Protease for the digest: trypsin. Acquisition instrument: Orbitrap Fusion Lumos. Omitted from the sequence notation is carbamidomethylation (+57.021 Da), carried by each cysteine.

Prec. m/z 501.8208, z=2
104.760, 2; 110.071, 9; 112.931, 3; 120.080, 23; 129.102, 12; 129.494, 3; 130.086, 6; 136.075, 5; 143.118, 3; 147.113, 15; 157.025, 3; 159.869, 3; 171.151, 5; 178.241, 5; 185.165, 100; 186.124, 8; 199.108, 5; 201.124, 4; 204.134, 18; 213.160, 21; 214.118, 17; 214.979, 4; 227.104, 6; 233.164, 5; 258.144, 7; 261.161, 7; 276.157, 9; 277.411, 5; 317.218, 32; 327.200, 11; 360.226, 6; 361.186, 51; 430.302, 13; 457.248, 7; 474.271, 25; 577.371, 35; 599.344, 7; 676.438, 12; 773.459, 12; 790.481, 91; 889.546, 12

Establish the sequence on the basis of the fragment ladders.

The precursor at m/z 501.8208 with charge 2+ has a neutral mass of 1001.627 Da.

y-ion ladder, read starting at the C-terminus, from H2O plus a proton (19.018):
y1 147.113: +128.095 = K
y2 204.134: +57.021 = G
y3 317.218: +113.084 = L/I
y4 430.302: +113.084 = L/I
y5 577.371: +147.069 = F
y6 676.438: +99.067 = V
y7 790.481: +114.043 = N
y8 889.546: +99.065 = V
Intact peptide (MH+) less the final y ion: 113.09 = L/I

b ions, from the N-terminus, starting at a proton (1.007):
b2 213.160: +212.153 = tentatively L/I + V, order unknown
b3 327.200: +114.040 = N

The matched sequence, LVNVFIIGK, has a theoretical mass of 1001.627 Da. These steps cannot tell L from I.

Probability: 0.99
Ions assigned:
immonium F 120.08
y1-18 129.10
y1-17 130.09
y1 147.11
a2 185.17
y2-18 186.12
y2 204.13
b2 213.16
int VN 214.12
int FI-28 233.16
int FI 261.16
y3 317.22
b3 327.20
int VFI 360.23
int NVF 361.19
y4 430.30
int NVFI 474.27
y5 577.37
y6 676.44
y7-17 773.46
y7 790.48
y8 889.55